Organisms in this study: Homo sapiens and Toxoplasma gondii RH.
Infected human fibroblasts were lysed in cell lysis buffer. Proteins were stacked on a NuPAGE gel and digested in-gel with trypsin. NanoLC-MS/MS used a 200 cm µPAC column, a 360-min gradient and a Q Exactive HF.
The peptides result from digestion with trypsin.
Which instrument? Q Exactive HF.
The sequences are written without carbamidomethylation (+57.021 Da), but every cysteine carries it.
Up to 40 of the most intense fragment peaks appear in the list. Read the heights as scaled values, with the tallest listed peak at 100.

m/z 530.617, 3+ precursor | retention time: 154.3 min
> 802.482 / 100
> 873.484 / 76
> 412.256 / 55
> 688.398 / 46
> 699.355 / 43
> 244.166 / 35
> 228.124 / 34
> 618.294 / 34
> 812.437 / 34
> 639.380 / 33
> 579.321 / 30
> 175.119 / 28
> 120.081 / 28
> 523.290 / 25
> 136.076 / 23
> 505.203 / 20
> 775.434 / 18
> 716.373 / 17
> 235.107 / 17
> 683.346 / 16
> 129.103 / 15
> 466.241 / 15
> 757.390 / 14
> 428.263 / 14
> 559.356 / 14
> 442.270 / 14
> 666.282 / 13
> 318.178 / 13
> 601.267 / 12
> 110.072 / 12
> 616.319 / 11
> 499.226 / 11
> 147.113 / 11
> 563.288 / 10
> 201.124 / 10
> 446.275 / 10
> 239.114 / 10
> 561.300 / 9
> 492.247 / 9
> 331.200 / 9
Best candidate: DFQNIVAYVQPAPK (very strong, 99%)
Bonds covered: 7 of 13
Order not fixed by the main ion series: D1-N4, A7-Y8, V9-Q10, P11-A12
Identified fragments: 120.08 = imm F, 129.10 = y1-H2O, 136.08 = imm Y, 147.11 = y1, 235.11 = a2, 244.17 = y2, 412.26 = y4, 505.20 = b4, 523.29 = y5-NH3, 601.27 = b5-NH3, 618.29 = b5, 639.38 = y6, 699.36 = b6-H2O, 873.48 = y8